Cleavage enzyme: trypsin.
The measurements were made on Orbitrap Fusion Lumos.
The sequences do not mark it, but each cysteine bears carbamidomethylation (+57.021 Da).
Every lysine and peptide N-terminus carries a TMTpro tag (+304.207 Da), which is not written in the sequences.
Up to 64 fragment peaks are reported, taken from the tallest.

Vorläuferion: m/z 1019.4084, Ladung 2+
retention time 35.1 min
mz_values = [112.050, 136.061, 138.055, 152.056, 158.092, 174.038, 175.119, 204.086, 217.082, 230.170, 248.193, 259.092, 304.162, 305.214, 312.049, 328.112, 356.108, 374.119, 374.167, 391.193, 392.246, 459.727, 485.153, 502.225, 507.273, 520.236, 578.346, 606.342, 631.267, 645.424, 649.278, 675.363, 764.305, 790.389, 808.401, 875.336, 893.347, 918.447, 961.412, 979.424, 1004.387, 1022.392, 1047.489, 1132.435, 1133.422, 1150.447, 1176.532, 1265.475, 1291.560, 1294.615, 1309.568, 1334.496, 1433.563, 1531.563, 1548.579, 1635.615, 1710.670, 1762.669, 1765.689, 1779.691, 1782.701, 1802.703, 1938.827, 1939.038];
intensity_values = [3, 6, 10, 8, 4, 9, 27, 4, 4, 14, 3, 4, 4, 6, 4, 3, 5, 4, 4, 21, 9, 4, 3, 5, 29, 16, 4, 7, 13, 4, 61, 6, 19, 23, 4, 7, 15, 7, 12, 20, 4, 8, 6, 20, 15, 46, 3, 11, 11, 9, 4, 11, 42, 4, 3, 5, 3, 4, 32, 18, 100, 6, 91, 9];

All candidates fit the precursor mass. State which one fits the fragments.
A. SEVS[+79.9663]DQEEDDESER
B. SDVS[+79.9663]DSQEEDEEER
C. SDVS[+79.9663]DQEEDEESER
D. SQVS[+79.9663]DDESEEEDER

C: SDVS[+79.9663]DQEEDEESER. The b and y ion matches total 5 for A, 8 for B, 13 for C and 5 for D.

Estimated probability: 0.99
Peak assignments:
158.092 → y_1-NH3
175.119 → y_1
217.082 → internal ES
259.092 → internal EE
304.162 → y_2
305.214 → intact tag
356.108 → internal EED-H2O
374.119 → internal EED
374.167 → y_3-NH3
391.193 → y_3
392.246 → b_1
502.225 → y_4-H2O
507.273 → b_2
520.236 → y_4
578.346 → a_3
606.342 → b_3
631.267 → y_5-H2O
649.278 → y_5
675.363 → b_4-H3PO4
764.305 → y_6
790.389 → b_5-H3PO4
875.336 → y_7-H2O
893.347 → y_7
918.447 → b_6-H3PO4
1004.387 → y_8-H2O
1022.392 → y_8
1047.489 → b_7-H3PO4
1132.435 → y_9-H2O
1133.422 → y_9-NH3
1150.447 → y_9
1176.532 → b_8-H3PO4
1265.475 → y_10
1291.560 → b_9-H3PO4
1334.496 → y_11-H3PO4
1433.563 → y_12-H3PO4
1548.579 → y_13-H3PO4